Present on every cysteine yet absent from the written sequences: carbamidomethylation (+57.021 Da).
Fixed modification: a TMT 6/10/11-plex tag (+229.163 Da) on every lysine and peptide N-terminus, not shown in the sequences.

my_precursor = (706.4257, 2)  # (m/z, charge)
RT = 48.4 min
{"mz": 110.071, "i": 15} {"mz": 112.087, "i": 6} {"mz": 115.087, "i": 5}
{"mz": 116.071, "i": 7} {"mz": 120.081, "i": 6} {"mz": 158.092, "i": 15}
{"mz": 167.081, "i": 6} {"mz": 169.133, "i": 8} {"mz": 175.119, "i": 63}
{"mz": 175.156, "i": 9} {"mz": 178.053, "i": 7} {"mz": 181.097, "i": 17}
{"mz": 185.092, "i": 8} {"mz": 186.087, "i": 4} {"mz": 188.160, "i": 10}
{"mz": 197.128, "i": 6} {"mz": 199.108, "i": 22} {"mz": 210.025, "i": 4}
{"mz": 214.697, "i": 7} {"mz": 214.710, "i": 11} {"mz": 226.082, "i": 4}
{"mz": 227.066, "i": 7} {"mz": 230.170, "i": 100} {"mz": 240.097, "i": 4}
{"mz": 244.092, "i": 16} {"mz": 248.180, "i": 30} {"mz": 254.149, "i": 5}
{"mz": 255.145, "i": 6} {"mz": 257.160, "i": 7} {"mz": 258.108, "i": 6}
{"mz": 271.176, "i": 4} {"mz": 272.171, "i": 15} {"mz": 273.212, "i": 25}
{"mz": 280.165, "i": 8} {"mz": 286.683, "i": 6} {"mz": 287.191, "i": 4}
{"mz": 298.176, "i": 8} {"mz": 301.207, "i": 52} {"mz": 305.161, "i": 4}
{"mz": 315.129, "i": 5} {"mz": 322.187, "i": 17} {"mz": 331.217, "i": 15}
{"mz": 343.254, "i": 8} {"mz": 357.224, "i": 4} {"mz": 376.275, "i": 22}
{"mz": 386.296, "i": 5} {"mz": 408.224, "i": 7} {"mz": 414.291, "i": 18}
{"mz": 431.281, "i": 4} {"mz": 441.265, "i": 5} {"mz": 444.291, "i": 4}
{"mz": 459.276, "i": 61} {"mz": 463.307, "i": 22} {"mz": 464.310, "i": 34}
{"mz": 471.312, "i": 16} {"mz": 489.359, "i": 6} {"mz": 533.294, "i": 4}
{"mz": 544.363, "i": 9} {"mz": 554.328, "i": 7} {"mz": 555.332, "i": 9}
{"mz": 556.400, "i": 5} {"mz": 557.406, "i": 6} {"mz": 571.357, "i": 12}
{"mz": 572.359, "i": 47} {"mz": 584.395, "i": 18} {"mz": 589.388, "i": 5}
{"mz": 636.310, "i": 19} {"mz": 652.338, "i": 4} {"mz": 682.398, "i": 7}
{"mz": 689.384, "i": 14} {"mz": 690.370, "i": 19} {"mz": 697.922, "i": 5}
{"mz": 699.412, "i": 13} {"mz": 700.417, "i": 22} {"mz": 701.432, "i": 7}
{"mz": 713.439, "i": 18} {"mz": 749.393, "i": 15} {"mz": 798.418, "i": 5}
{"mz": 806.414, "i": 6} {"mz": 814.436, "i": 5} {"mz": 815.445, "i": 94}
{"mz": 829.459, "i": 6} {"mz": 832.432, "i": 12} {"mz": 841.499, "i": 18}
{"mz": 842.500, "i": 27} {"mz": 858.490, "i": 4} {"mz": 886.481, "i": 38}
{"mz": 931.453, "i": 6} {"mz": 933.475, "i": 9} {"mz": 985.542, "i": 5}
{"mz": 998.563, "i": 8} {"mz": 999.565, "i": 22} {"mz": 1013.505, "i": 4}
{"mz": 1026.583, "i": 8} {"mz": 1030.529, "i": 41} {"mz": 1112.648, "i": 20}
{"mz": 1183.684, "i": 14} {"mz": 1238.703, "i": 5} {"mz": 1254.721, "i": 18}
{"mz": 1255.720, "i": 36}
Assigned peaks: 112.09 (R-NH3 immonium), 158.09 (y1-NH3), 175.12 (y1), 230.17 (cleaved tag), 257.16 (y2-NH3), 273.21 (a1), 280.17 (int PSL-H2O), 298.18 (int PSL), 301.21 (b1), 386.30 (a2), 414.29 (b2), 471.31 (b3), 554.33 (y5-NH3), 556.40 (a4), 571.36 (y5), 584.40 (b4), 699.41 (y6), 713.44 (b5), 841.50 (b6), 998.56 (y9)
Shortlist:
- AIGIEQPSLVR (99%)
Chemical formula: C60[13C]4H111N16[15N]O18
Precursor mass error: -2.1 ppm
Bonds covered: 7 of 10

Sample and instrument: The proteins had been digested by trypsin.